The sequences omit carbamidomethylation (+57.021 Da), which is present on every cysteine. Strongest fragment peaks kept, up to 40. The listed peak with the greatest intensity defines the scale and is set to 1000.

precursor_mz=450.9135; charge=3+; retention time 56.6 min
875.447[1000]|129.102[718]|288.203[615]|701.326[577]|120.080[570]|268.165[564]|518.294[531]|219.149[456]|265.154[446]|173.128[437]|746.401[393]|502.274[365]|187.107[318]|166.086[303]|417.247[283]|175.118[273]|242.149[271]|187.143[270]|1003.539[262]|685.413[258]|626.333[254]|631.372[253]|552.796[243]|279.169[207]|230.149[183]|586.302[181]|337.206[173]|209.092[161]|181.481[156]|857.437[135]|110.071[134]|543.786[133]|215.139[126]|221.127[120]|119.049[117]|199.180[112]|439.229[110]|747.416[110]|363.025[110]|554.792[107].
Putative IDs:
- KYAIEDLKDQK (confidence 90%)
Modified residues: none
Mass error: -0.3 ppm
Intensity explained: 25%
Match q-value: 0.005
Taxon: Homo sapiens
Order not shown by the fragments: K1-I4, K8-K11
Interpreted peaks:
m/z 129.102: y1-H2O
m/z 518.294: y4
m/z 631.372: y5
m/z 746.401: y6
m/z 857.437: y7-H2O
m/z 875.447: y7

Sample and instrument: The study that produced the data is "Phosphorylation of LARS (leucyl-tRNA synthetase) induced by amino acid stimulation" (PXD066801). The sample was sourced from Homo sapiens. Conditions of this sample: strain: HEK293T; material: cells; genotype: overexpression of FLAG-tagged LARS; extract: anti-FLAG affinity purification, in-gel digest of LARS band. The proteins underwent trypsin digestion. Acquisition instrument: Orbitrap Eclipse.